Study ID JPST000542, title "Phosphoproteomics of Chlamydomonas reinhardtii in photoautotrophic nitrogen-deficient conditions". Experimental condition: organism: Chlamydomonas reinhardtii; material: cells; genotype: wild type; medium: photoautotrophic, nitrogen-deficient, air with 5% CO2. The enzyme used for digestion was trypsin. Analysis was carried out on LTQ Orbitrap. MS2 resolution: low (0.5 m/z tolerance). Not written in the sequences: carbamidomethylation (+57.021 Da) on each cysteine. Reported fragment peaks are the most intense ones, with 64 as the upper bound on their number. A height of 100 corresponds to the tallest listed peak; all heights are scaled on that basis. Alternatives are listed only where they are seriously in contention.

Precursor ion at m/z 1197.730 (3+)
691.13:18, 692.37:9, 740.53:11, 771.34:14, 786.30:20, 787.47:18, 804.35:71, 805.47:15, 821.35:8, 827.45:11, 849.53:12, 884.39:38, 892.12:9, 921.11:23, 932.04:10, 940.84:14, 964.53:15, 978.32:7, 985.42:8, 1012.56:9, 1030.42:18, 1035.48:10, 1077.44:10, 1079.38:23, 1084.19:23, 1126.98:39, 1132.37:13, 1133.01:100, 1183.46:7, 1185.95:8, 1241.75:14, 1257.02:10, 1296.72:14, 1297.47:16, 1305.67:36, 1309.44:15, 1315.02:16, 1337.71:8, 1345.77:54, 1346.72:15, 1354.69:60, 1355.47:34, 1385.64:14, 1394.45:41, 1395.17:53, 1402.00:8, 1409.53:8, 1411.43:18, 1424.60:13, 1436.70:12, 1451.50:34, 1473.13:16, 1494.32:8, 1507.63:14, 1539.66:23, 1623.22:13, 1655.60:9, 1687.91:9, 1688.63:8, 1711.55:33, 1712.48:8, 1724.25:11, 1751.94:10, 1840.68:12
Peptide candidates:
1) RM[+15.9949]GTNDLPET[+79.9663]T[+79.9663]DDEEGDDDDDDDEDEEEAK (90%)
PTMs: oxidation on M2, phosphorylation on T10 and phosphorylation on T11
Observed mass: 3590.168 Da
Order not shown by the fragments: R1-D6, T10-D12, G16-D18, D22-E24, A29-K30
Ions assigned:
691.13:18 "b6", 692.37:9 "unknown", 740.53:11 "unknown", 771.34:14 "unknown", 786.30:20 "b7-H2O", 787.47:18 "unknown", 804.35:71 "b7", 805.47:15 "b7 isotope", 821.35:8 "unknown", 827.45:11 "b14-H3PO4++", 849.53:12 "unknown", 884.39:38 "b8-NH3", 892.12:9 "unknown", 921.11:23 "y16++", 932.04:10 "b15-H2O++", 940.84:14 "b15++", 964.53:15 "unknown", 978.32:7 "b17-H3PO4++", 985.42:8 "y17++", 1012.56:9 "unknown", 1030.42:18 "b9", 1035.48:10 "b18-H3PO4++", 1077.44:10 "unknown", 1079.38:23 "y9", 1084.19:23 "b18++", 1126.98:39 "unknown", 1132.37:13 "unknown", 1133.01:100 "b19-H2O++", 1183.46:7 "a10", 1185.95:8 "unknown", 1241.75:14 "unknown", 1257.02:10 "b21++", 1296.72:14 "unknown", 1297.47:16 "unknown", 1305.67:36 "b22-H2O++", 1309.44:15 "y11", 1315.02:16 "unknown", 1337.71:8 "unknown", 1345.77:54 "y22++", 1346.72:15 "unknown", 1354.69:60 "unknown", 1355.47:34 "unknown", 1385.64:14 "unknown", 1394.45:41 "y23++", 1395.17:53 "unknown", 1402.00:8 "y24-H3PO4++", 1409.53:8 "b12-H3PO4", 1411.43:18 "unknown", 1424.60:13 "y12", 1436.70:12 "b24++", 1451.50:34 "unknown", 1473.13:16 "unknown", 1494.32:8 "b25++", 1507.63:14 "b12", 1539.66:23 "unknown", 1623.22:13 "b27++", 1655.60:9 "unknown", 1687.91:9 "b28++", 1688.63:8 "unknown", 1711.55:33 "y15", 1712.48:8 "y15 isotope", 1724.25:11 "unknown", 1751.94:10 "unknown", 1840.68:12 "y16"